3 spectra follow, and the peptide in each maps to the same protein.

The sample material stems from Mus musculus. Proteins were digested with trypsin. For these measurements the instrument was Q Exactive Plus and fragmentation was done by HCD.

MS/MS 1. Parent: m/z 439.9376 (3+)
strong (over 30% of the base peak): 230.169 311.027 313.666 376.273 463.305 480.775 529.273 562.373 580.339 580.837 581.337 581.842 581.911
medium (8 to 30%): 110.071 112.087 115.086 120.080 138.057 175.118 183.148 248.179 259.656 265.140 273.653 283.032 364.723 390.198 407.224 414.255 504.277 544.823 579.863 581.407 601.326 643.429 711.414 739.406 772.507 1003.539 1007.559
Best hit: [TMT6plex]-C[Carbamidomethyl]RPLVSK[TMT6plex]
Chance of being right: 99%
Fragment ions: {"230.169": "whole tag", "463.305": "y2", "529.273": "b2-NH3", "562.373": "y3", "313.666": "b3-NH3 2+", "376.273": "y1", "273.653": "b2 2+", "772.507": "y5", "739.406": "b4-NH3", "265.140": "b2-NH3 2+", "112.087": "imm(R-NH3)", "390.198": "b1"}

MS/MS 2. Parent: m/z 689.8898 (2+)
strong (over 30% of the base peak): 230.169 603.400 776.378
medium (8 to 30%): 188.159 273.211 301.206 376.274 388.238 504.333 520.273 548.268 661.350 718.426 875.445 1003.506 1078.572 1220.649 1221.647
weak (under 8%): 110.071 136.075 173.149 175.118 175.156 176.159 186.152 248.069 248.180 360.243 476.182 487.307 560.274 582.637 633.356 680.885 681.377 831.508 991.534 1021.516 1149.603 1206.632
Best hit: [TMT6plex]-ASC[Carbamidomethyl]IDVQK[TMT6plex]
Chance of being right: 99%
Fragment ions: {"230.169": "whole tag", "776.378": "b5", "603.400": "y3", "376.274": "y1", "301.206": "b1", "548.268": "b3", "504.333": "y2", "273.211": "a1", "388.238": "b2", "718.426": "y4", "1003.506": "b7", "875.445": "b6", "1078.572": "y7", "520.273": "a3", "661.350": "b4", "633.356": "a4", "248.069": "SC[Carbamidomethyl] internal", "681.377": "prec-NH3 2+", "360.243": "a2", "680.885": "prec-H2O 2+", "487.307": "y2-NH3", "831.508": "y5", "991.534": "y6", "476.182": "SC[Carbamidomethyl]ID internal"}

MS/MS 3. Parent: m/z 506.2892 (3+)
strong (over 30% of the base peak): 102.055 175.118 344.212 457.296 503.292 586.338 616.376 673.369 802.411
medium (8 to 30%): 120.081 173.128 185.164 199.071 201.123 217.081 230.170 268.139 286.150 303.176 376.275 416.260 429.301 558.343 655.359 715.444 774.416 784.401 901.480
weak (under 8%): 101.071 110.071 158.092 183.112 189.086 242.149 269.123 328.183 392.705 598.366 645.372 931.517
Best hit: [TMT6plex]-NLESEVLSLQR
Chance of being right: 99%
Fragment ions: {"503.292": "y4", "802.411": "b5", "616.376": "y5", "586.338": "b3", "457.296": "b2", "344.212": "b1", "175.118": "y1", "102.055": "imm(E)", "673.369": "b4", "655.359": "b4-H2O", "774.416": "a5", "230.170": "whole tag", "286.150": "y2-NH3", "416.260": "y3", "715.444": "y6", "173.128": "LS-CO internal", "901.480": "b6", "303.176": "y2", "217.081": "ES internal", "201.123": "LS internal", "199.071": "ES-H2O internal", "784.401": "b5-H2O", "429.301": "a2", "558.343": "a3", "158.092": "y1-NH3", "101.071": "imm(Q)", "645.372": "a4", "598.366": "y5-H2O", "242.149": "LQ internal", "189.086": "ES-CO internal", "931.517": "y8", "183.112": "LS-H2O internal"}

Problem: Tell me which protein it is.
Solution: Chromosome-associated kinesin KIF4 (Kif4, P33174).

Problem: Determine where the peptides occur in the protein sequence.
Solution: CRPLVSK (16-22), NLESEVLSLQR (564-574), ASCIDVQK (894-901).

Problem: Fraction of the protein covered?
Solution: Of 1231 residues, they cover 26 (2%).